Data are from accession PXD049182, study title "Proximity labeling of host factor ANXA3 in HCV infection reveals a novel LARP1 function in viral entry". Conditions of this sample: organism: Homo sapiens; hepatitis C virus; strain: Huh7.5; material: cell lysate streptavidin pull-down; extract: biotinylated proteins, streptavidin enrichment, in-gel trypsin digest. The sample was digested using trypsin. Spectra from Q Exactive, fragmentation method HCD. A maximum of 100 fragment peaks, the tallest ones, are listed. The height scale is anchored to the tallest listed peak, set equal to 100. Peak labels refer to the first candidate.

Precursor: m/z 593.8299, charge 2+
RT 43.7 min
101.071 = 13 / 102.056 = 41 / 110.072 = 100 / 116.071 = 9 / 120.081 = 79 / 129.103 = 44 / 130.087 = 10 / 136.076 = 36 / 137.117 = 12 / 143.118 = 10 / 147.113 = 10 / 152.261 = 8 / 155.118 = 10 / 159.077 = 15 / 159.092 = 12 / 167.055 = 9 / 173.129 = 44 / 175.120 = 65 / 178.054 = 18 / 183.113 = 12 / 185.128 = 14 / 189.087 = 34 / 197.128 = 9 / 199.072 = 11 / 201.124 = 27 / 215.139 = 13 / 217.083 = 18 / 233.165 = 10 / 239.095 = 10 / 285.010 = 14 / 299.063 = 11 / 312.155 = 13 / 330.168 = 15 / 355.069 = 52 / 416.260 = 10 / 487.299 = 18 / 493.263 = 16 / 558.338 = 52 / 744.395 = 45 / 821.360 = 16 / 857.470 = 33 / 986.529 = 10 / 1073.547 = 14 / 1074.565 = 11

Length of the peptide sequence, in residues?
Peptide length = 10 residues.

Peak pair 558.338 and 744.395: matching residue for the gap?
The gap is 186.057, which matches glutamate (E) with carbamidomethylation, residue mass 186.064.

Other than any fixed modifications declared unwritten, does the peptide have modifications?
Yes. Reportable: carbamidomethylation on E5.

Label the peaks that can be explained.
175.120 [y1], 416.260 [y3], 487.299 [y4], 558.338 [y5], 744.395 [y6], 857.470 [y7], 986.529 [y8], 1073.547 [y9], 201.124 [b2], 330.168 [b3], 183.113 [b2-H2O], 312.155 [b3-H2O], 173.129 [a2], 101.071 [immonium Q], 102.056 [immonium E]

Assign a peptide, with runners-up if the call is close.
LSELE(cam)AALQR
Chance of being right: 90%